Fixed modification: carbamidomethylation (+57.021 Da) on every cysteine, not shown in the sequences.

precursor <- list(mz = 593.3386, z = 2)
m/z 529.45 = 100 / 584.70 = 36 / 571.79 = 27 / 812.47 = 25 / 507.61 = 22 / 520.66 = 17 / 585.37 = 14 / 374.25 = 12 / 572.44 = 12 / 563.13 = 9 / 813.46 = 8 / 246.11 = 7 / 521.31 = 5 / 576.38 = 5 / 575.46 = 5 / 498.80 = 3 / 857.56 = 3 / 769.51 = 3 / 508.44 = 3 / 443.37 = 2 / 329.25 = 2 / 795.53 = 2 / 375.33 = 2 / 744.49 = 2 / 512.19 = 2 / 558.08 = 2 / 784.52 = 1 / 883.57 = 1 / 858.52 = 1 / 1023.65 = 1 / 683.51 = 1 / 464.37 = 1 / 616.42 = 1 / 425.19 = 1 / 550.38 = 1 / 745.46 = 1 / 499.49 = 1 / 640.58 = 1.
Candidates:
#1 [Carbamyl]-ERIAVAEARK - 75%
Neutral mass: 1184.663 Da
Peak labels: 329.25: b_2; 374.25: y_3; 375.33: y_3 M+1; 507.61: y_9 2+; 520.66: b_9 2+; 584.70: precursor-H2O 2+; 795.53: b_7-NH3; 812.47: b_7; 813.46: b_7 M+1; 857.56: y_8; 858.52: y_8 M+1

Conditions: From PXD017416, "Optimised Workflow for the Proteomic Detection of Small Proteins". The sample was prepared from Bacillus subtilis subsp. subtilis str. 168. Experimental condition: strain: 168 trp+; material: cells; extract: Lys-C digest; method: LTQ Orbitrap Elite, CID. Spectra were acquired by CID fragmentation. Fragment m/z values are accurate only to about 0.5.